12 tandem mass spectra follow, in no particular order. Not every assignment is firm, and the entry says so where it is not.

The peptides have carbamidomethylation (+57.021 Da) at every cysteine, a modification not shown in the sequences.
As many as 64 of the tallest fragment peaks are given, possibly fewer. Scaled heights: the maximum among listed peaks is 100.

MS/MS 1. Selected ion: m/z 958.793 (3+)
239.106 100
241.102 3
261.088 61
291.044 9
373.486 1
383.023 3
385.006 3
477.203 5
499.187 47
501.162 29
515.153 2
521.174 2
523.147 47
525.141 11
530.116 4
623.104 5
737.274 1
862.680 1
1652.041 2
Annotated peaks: no assignments
Best candidate: no confident match

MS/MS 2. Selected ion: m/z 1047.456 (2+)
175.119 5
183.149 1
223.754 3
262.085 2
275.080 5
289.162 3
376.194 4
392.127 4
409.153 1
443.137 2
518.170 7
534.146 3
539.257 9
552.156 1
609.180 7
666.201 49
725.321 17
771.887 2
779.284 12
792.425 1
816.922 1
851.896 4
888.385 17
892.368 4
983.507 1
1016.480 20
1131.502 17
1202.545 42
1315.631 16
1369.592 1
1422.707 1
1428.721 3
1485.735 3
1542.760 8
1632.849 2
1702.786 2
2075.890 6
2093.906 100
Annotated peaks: no assignments
Best candidate: none found

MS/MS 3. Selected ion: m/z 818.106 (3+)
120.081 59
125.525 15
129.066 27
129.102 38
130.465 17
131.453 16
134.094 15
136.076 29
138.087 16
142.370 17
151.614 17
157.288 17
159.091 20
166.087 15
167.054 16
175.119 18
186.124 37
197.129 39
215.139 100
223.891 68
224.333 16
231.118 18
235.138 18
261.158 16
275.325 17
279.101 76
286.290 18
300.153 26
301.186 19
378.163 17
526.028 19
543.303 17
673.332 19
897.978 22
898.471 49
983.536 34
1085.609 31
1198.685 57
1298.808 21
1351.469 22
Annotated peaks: no assignments
Best candidate: no peptide assigned

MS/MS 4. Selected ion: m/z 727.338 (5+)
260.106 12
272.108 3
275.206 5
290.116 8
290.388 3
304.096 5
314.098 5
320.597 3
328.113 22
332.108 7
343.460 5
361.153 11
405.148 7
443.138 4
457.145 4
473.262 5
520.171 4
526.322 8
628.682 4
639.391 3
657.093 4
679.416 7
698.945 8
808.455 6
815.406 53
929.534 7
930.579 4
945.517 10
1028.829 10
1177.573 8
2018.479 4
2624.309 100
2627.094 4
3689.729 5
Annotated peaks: no assignments
Best candidate: no reliable match

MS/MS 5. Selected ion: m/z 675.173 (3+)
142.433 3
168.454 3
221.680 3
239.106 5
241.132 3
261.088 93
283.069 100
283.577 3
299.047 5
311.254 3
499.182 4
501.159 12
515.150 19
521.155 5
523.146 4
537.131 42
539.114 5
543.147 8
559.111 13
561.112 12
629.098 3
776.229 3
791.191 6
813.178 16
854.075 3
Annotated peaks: no assignments
Best candidate: no reliable match

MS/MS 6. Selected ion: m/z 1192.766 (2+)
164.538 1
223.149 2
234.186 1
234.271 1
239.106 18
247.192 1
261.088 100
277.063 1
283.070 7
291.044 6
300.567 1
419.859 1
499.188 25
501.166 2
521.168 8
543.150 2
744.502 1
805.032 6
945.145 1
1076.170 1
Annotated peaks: no assignments
Best candidate: none found

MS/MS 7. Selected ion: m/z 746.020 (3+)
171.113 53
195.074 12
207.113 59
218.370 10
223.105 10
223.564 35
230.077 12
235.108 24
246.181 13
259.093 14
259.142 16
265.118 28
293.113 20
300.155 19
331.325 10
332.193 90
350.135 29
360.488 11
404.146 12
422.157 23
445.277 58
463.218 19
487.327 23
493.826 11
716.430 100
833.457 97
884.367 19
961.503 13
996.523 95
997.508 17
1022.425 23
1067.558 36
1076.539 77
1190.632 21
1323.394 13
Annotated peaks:
- 171.113: b2
- 246.181: y2
- 300.155: b3
- 404.146: internal EYE-H2O
- 422.157: internal EYE
- 463.218: b4
- 487.327: y4
- 716.430: y6
- 884.367: b7
- 1076.539: y9
Best candidate: GIEYEEYYIDNMTQQLVK
Match probability: 99%
Monoisotopic mass: 2235.0406 Da
Bonds covered: 8 of 17

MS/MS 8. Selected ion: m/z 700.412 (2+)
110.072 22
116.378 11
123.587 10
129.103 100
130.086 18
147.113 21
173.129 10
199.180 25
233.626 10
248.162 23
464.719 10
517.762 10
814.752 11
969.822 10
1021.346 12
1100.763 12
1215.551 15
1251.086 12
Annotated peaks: no assignments
Best candidate: unassigned

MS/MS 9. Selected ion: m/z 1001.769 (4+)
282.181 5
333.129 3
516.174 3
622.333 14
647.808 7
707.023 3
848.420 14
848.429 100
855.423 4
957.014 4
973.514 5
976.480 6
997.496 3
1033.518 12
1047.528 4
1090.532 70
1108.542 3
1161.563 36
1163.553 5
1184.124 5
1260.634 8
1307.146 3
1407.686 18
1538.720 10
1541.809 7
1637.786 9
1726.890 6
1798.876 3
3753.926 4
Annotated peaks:
- 282.181: internal PAI
- 622.333: y6
- 647.808: b12++
- 848.429: y8
- 976.480: y10
- 997.496: b18++
- 1033.518: y11
- 1090.532: y12
- 1108.542: b10
- 1161.563: y13
- 1184.124: y24++
- 1260.634: y14
- 1407.686: b13
- 1538.720: b14
- 1541.809: y17
- 1637.786: b15
Best candidate: VVDEADRSVHDALMVAK(+42.01)DVLEKPAIVAGGGAPEAYAAAR
Match probability: 75%
Lower-ranked matches: VVDEADRSVHDALMVAKDVLEK(+42.01)PAIVAGGGAPEAYAAAR (prob. 15%)
Same sequence; the site is what is uncertain.

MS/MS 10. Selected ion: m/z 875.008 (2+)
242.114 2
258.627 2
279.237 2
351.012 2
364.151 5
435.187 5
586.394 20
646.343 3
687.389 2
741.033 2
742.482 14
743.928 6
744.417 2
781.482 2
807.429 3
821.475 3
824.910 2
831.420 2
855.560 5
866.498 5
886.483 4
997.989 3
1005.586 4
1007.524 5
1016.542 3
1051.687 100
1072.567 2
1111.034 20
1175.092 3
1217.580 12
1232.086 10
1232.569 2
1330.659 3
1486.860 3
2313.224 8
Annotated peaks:
- 781.482: b7
- 866.498: precursor-NH3++
Best candidate: RVIDALLKIIEM(+15.99)YR
Match probability: 35%
Lower-ranked matches: another sequence or form (prob. 65%)

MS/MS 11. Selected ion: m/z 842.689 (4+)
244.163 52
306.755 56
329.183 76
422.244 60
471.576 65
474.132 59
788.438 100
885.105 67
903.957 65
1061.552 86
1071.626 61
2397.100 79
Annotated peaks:
- 244.163: y2
- 788.438: y7
Best candidate: QIETFVLDEKADIYELSPIFDLGDIKMPK
Match probability: 60%
Lower-ranked matches: another sequence or form (prob. 40%)

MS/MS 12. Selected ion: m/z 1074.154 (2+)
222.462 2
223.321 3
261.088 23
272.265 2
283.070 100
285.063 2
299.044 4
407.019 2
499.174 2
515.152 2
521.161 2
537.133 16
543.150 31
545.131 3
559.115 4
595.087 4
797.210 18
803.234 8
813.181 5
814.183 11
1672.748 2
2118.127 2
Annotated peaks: no assignments
Best candidate: no peptide assigned

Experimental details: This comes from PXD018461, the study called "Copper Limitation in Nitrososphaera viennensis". Organism: Nitrososphaera viennensis EN76. Digestion protease: trypsin. Acquired on Q Exactive Plus. Where isotope peaks gave a fragment's charge, it was converted to its singly charged m/z.